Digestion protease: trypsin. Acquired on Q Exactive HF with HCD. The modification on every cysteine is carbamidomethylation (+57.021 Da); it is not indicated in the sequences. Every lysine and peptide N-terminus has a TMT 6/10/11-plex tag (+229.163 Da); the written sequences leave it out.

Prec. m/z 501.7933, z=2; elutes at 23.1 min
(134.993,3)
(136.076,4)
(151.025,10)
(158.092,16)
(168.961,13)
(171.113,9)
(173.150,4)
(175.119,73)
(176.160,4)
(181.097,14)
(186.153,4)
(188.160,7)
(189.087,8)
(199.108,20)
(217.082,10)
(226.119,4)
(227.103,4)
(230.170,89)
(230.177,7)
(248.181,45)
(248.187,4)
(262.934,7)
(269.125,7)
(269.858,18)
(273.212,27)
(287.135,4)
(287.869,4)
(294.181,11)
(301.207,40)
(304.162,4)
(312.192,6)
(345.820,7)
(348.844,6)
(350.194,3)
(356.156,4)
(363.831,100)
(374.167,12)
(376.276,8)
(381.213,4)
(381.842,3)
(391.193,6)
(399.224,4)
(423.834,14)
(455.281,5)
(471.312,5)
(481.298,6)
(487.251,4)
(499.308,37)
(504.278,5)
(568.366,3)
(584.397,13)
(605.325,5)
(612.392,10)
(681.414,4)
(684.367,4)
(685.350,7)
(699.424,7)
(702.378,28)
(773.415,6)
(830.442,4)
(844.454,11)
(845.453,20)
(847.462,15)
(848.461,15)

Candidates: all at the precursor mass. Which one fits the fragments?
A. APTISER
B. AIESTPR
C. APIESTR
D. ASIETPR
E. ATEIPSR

(A)
b and y ions matched to peaks: 10 for A, 3 for B, 4 for C, 3 for D and 3 for E.

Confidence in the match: 99%
Peak labels:
| m/z | ion |
|---|---|
| 175.119 | y1 |
| 304.162 | y2 |
| 391.193 | y3 |
| 504.278 | y4 |
| 605.325 | y5 |
| 702.378 | y6 |
| 301.207 | b1 |
| 499.308 | b3 |
| 612.392 | b4 |
| 699.424 | b5 |
| 158.092 | y1-NH3 |
| 287.135 | y2-NH3 |
| 374.167 | y3-NH3 |
| 487.251 | y4-NH3 |
| 684.367 | y6-H2O |
| 685.350 | y6-NH3 |
| 481.298 | b3-H2O |
| 681.414 | b5-H2O |
| 273.212 | a1 |
| 471.312 | a3 |
| 584.397 | a4 |
| 294.181 | internal PTI-H2O |
| 312.192 | internal PTI |
| 399.224 | internal PTIS |
| 230.170 | tag ion |